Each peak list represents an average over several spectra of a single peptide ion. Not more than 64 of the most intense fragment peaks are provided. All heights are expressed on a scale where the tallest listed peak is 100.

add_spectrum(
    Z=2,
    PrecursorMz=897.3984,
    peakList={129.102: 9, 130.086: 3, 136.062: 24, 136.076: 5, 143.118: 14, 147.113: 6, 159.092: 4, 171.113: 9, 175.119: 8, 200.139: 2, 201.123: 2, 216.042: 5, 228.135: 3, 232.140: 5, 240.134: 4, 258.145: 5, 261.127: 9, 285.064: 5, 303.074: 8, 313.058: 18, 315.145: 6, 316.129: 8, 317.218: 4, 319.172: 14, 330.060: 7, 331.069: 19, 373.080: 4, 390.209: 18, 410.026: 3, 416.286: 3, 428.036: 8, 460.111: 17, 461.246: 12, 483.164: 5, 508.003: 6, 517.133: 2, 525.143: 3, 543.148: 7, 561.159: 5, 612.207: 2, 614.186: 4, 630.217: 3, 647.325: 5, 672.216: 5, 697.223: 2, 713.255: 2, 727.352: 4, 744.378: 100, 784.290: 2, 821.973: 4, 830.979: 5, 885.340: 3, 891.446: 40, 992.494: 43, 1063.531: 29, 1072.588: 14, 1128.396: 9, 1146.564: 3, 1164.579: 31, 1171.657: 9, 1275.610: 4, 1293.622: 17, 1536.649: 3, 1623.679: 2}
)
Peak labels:
175.119  y1
232.140  y2
319.172  y3
390.209  y4
461.246  y5
647.325  y6
744.378  y7
891.446  y8
992.494  y9
1063.531  y10
1164.579  y11
1293.622  y12
1536.649  y13
1623.679  y14
171.113  b2
258.145  b3
630.217  b5
727.352  y7-17
1146.564  y11-18
1275.610  y12-18
240.134  b3-18
483.164  b4-18
612.207  b5-18
713.255  b6-18
784.290  b7-18
885.340  b8-18
143.118  a2
201.123  internal IS
303.074  internal SY[+79.9663]-28
313.058  internal SY[+79.9663]-18
331.069  internal SY[+79.9663]
373.080  internal Y[+79.9663]E
460.111  internal SY[+79.9663]E
561.159  internal SY[+79.9663]ET
136.076  imm Y
159.092  imm W
216.042  imm Y(ph)
Assignment: GISY[+79.9663]ETATFPWAASGR (0.99)
Chemical formula: C78H113N20O27P
Theoretical neutral mass: 1792.7822 Da
Bonds covered: 14 of 15
Source protein: Dihydrolipoyl dehydrogenase (lpdA, P0A9P0)
Residues: 371-386
Order not shown by the fragments: G1-I2

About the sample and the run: Species: Escherichia coli. These are HCD spectra.